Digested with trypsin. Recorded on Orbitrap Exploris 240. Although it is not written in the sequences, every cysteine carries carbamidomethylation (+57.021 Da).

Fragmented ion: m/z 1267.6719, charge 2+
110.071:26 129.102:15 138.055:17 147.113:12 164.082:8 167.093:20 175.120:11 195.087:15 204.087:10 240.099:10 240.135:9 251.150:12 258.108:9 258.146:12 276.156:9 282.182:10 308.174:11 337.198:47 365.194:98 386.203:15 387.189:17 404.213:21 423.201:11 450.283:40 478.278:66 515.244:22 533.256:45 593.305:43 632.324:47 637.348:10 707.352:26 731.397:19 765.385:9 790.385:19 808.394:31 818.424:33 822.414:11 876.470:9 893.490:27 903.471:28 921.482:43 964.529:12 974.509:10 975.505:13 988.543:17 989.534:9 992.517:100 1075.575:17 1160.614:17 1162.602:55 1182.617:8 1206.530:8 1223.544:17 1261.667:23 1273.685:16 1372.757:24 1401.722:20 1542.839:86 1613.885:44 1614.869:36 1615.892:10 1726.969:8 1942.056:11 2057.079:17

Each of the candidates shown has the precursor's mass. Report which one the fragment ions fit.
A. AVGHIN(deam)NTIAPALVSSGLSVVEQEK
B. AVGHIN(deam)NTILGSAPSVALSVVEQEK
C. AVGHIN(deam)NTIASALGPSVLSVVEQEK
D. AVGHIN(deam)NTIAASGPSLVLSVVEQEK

Choice A (AVGHIN(deam)NTIAPALVSSGLSVVEQEK).

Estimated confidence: confident
Identified fragments: 110.071 [Imm-H]; 129.102 [y1-H2O]; 147.113 [y1]; 167.093 [GH-CO internal]; 195.087 [GH internal]; 240.099 [EQ-H2O internal]; 240.135 [APA internal]; 251.150 [HI internal]; 258.108 [EQ internal]; 258.146 [y2-H2O]; 276.156 [y2]; 282.182 [IAP internal]; 308.174 [GHI internal]; 337.198 [a4]; 365.194 [b4]; 386.203 [y3-H2O]; 387.189 [y3-NH3]; 404.213 [y3]; 423.201 [GHIN(deam) internal]; 450.283 [a5]; 478.278 [b5]; 515.244 [y4-H2O]; 533.256 [y4]; 593.305 [b6]; 632.324 [y5]; 637.348 [b13 2+]; 707.352 [b7]; 731.397 [y6]; 790.385 [b8-H2O]; 808.394 [b8]; 818.424 [y7]; 893.490 [b19-H2O 2+]; 903.471 [b9-H2O]; 921.482 [b9]; 964.529 [a10]; 974.509 [b10-H2O]; 988.543 [y9]; 992.517 [b10]; 1075.575 [y10]; 1160.614 [b12]; 1162.602 [y11]; 1182.617 [y23 2+]; 1261.667 [y12]; 1273.685 [b13]; 1372.757 [b14]; 1542.839 [y15]; 1613.885 [y16]; 1726.969 [y17]; 1942.056 [y19]; 2057.079 [y20]